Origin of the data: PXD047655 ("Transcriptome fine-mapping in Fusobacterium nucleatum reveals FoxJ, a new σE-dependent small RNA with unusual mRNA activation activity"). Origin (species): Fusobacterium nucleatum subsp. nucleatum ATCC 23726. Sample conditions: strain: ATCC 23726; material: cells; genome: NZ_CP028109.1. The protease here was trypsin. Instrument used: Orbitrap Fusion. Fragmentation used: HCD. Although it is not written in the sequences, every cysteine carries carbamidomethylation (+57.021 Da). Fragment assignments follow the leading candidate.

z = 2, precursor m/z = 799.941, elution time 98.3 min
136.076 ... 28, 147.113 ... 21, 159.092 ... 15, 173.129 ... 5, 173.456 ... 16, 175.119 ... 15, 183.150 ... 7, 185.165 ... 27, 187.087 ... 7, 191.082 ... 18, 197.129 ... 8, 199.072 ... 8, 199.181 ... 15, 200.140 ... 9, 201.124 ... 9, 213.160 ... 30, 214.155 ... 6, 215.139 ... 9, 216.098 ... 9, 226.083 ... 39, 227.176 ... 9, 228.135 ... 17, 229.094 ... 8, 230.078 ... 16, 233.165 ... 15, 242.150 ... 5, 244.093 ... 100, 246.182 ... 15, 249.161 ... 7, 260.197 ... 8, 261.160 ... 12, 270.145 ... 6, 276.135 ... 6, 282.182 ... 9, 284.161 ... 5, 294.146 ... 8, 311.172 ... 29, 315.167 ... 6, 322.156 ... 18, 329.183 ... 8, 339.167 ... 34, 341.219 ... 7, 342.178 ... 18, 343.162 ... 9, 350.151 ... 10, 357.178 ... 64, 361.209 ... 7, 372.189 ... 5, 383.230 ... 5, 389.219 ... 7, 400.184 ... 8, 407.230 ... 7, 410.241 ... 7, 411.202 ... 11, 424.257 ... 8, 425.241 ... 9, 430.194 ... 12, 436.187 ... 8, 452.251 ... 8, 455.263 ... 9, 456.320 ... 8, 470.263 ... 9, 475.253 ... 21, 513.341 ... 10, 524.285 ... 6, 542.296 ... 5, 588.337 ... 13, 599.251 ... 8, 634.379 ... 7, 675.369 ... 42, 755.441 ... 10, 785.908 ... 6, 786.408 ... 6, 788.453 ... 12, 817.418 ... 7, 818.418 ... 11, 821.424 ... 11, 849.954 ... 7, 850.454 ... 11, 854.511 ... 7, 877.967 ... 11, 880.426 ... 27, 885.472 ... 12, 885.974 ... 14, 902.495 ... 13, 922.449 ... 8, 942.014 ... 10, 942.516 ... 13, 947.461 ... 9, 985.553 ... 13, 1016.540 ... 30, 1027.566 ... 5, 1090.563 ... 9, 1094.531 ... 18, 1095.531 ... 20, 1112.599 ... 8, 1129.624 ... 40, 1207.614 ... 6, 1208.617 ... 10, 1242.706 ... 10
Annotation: 147.11 y1 +K | 246.18 y2 +V | 361.21 y3 +D | 475.25 y4 +N | 588.34 y5 +L | 675.37 y6 +S | 788.45 y7 +I | 902.50 y8 +N | 1016.54 y9 +N | 1129.62 y10 +L | 1242.71 y11 +I | 244.09 b2 +EN | 357.18 b3 +L | 470.26 b4 +I | 885.47 y8-NH3 | 1112.60 y10-NH3 | 226.08 b2-H2O | 339.17 b3-H2O | 452.25 b4-H2O | 216.10 a2 | 329.18 a3 | 315.17 internal NIS | 341.22 internal NLI | 342.18 internal LNN | 343.16 internal LND | 430.19 internal SLND | 455.26 internal ILNN
Match: ENLILNNISLNDVK (confidence 0.99)
Formula: C69H119N19O24; Calculated mass: 1597.8675 Da; Cleavages seen: 12 of 13; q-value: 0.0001; Protein match: Ribosomal protein L11 methyltransferase (prmA, Q8R6G7); Position in protein: 214-227; Taxon: Fusobacterium nucleatum; Measured neutral mass: 1597.867 Da; Stretches of unproven order: E1-N2
Another precursor seems to contribute: YWGTPIPALYCEK, 2+, precursor 799.39. Ions: 350.15 b2 | 436.19 y3 | 599.25 y4 | 880.43 y7 | 1090.56 y9